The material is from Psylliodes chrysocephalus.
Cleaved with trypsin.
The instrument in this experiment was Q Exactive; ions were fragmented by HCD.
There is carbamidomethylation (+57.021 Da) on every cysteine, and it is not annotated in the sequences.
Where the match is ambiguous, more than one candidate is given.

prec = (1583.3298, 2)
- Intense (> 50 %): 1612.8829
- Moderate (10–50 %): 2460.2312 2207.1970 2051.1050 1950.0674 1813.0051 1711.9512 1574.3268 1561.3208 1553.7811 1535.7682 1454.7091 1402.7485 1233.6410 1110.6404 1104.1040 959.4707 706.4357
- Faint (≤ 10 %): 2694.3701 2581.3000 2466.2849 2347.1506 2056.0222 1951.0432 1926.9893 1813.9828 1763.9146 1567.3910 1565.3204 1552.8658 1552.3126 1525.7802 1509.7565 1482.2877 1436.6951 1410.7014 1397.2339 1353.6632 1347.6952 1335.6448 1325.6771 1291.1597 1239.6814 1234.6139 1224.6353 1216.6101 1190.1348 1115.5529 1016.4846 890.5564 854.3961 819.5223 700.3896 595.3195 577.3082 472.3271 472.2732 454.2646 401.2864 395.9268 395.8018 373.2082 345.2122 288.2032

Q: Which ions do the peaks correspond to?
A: 288.20 is y2 | 401.29 is y3 | 472.33 is y4 | 706.44 is y6 | 819.52 is y7 | 890.56 is y8 | 1110.64 is y10 | 1239.68 is y11 | 1402.75 is y12 | 1612.88 is y14 | 1711.95 is y15 | 1813.01 is y16 | 1950.07 is y17 | 2051.11 is y18 | 2207.20 is y20 | 1104.10 is y20++ | 1190.13 is y22++ | 2466.28 is y23 | 1233.64 is y23++ | 2581.30 is y24 | 1291.16 is y24++ | 1397.23 is y26++ | 1482.29 is y28++ | 373.21 is b4 | 472.27 is b5 | 700.39 is b7 | 959.47 is b10 | 1016.48 is b11 | 1115.55 is b12 | 1216.61 is b13 | 1353.66 is b14 | 1454.71 is b15 | 1553.78 is b16 | 1763.91 is b18 | 1926.99 is b19 | 2056.02 is b20 | 2347.15 is b23 | 2460.23 is b24 | 2694.37 is b26 | 1224.64 is y23-H2O++ | 454.26 is b5-H2O | 1335.64 is b14-H2O | 1436.70 is b15-H2O | 1535.77 is b16-H2O | 345.21 is a4 | 1325.68 is a14 | 1525.78 is a16 | 1574.33 is precursor-H2O++

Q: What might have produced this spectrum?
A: TTGIVLDSGDGVTHTVPIYEGYALPHAILR, secure, 99%

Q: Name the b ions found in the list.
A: b4, b5, b7, b10, b11, b12, b13, b14, b15, b16, b18, b19, b20, b23, b24 and b26.

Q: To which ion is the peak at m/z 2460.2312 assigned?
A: Ion b24 is the peak at m/z 2460.2312: the first 24 residues (TTGIVLDSGDGVTHTVPIYEGYAL), charge 1+.